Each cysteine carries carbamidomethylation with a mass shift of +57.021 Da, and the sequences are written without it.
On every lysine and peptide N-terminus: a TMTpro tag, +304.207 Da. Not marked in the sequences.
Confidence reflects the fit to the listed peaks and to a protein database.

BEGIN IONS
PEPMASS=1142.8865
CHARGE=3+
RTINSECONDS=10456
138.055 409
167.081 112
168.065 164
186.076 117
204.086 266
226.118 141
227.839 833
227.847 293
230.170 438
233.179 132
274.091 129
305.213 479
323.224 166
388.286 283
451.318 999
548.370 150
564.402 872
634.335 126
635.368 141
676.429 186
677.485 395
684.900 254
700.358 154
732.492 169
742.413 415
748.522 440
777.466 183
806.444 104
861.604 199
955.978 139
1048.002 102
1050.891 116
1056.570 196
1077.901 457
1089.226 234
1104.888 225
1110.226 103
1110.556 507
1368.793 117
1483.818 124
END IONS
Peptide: SKQSETVDQNS[Phospho]DS[Phospho]DEM[Oxidation]LAILK
Conf.: 0.90
Mods: phosphorylation on S11, phosphorylation on S13 and oxidation on M16
Monoisotopic mass: 3425.6496 Da
Share of listed intensity explained: 42%
Bond coverage: 9 of 20
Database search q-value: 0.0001
Source protein: Transcriptional regulator ATRX (ATRX, P46100)
Organism: Homo sapiens
Observed mass: 3425.638 Da
Residues the ladder does not order: S1-T6, N10-M16
Annotation: 305.213 [cleaved tag], 451.318 [y1], 564.402 [y2], 635.368 [b6++], 677.485 [y3], 684.900 [b7++], 742.413 [b8++], 748.522 [y4], 806.444 [b9++], 861.604 [y5], 1110.226 [parent-H3PO4+++], 1368.793 [b7], 1483.818 [b8]

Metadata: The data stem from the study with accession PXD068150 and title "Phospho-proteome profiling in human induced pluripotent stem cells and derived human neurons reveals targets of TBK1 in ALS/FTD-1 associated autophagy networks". Species of origin: Homo sapiens. Sample conditions: method: TMTpro 18-plex, Orbitrap HCD MS2. The protease used was trypsin. The peptide ions were fragmented by HCD.